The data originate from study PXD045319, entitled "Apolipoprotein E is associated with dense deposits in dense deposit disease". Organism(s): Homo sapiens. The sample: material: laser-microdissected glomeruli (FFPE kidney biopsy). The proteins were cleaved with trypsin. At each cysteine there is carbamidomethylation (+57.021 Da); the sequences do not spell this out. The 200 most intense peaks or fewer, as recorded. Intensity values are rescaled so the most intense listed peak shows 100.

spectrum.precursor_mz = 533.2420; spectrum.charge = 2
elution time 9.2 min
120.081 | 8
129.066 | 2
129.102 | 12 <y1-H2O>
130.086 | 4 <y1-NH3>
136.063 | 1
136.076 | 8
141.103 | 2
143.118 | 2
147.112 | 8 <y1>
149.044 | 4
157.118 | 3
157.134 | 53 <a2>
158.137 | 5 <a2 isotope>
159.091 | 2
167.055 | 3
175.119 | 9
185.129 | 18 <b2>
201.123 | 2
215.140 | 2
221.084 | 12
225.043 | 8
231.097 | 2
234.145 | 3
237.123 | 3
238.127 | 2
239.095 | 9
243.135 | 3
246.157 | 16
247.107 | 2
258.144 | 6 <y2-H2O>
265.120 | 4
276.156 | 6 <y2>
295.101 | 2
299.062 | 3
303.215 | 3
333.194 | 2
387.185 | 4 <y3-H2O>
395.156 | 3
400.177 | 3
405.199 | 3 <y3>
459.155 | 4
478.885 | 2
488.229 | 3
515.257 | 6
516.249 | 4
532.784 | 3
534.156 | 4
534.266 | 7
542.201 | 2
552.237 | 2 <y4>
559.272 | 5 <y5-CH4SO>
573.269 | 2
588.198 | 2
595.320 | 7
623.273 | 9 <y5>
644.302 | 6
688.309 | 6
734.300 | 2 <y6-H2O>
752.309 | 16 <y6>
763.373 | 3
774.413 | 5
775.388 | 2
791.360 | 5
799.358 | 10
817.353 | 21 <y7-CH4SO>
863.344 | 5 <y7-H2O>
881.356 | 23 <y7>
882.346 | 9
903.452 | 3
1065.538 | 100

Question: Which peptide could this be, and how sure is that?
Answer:
1. ALEEAM(+15.99)EQ(+0.98)K (99%)

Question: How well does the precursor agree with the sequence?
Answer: Error in ppm: -0.1 (calculated m/z 533.2421).